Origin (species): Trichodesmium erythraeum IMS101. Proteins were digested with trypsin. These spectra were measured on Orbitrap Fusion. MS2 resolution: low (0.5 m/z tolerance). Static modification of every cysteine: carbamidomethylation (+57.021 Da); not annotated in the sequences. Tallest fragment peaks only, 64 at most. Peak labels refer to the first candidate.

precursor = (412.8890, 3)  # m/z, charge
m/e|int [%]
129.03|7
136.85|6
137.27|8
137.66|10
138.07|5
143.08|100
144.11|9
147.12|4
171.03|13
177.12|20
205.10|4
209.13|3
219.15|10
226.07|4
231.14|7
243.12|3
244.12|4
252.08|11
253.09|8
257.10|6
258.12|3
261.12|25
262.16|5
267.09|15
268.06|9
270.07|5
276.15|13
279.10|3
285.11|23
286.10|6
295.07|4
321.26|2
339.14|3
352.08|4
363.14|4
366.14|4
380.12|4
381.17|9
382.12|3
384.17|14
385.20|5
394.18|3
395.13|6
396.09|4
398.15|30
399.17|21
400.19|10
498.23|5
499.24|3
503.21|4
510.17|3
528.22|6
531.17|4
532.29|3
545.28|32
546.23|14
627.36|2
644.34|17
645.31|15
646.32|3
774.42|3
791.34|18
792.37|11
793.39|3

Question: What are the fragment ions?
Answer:
y1 147.12
y2 261.12
y3 398.15
y4 545.28
y5 644.34
y6 791.34
y8^2+ 498.23
b2 171.03
y1-H2O 129.03
y2-H2O 243.12
y2-NH3 244.12
y3-H2O 380.12
y3-NH3 381.17
y4-NH3 528.22
a2 143.08
y3-NH3 isotope 382.12
y4 isotope 546.23
y6 isotope 792.37

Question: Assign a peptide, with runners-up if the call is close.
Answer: {"GIAGFFVFHNK": 0.99}

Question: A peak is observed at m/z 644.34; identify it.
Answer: Peak at m/z 644.34, assigned y5: the last 5 residues (VFHNK), charge 1+.

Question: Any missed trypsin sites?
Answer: There are none.